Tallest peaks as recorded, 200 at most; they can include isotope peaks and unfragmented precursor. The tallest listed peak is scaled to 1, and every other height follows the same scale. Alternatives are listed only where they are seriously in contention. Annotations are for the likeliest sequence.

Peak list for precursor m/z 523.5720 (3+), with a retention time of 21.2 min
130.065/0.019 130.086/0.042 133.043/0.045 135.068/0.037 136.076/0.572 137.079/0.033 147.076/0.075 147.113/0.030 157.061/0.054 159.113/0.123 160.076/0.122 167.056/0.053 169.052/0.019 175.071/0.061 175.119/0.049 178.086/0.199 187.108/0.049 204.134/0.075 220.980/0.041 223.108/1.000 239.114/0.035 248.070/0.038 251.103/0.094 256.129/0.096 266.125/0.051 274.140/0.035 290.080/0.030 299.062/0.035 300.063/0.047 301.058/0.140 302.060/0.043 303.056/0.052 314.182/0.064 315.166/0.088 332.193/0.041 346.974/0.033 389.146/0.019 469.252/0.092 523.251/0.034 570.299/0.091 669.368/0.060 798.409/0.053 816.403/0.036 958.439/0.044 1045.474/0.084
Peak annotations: y1 (147.113); y2 (204.134); y3 (332.193); y4 (469.252); y5 (570.299); y6 (669.368); y7 (798.409); y8 (958.439); y9 (1045.474); b2 (251.103); y1-NH3 (130.086); y2-NH3 (187.108); y3-H2O (314.182); y3-NH3 (315.166); a2 (223.108); internal-SS-CO (147.076); internal-SS-H2O (157.061); internal-SS (175.071); internal-TH (239.114); internal-SC[+57.0215] (248.070); internal-SSV-H2O (256.129); internal-HQ (266.125); internal-SSV (274.140); internal-C[+57.0215]Q[+0.9840] (290.080); internal-C[+57.0215]Q[+0.9840]V (389.146); C(cam) immonium (133.043); Y immonium (136.076); Y immonium isotope (137.079)
Rank 1: SYSSVSC[+57.0215]Q[+0.9840]VTHQGK
ID confidence: 0.99
Modifications: carbamidomethylation on C7 and deamidation on Q8; Formula: C64H101N19O25S; Error: +0.3 ppm; Cleavages seen: 10 of 13; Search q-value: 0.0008

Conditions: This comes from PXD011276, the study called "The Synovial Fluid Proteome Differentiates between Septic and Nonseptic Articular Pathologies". Species of origin: Equus caballus. Proteolytic enzyme: trypsin. Note that the instrument was Q Exactive.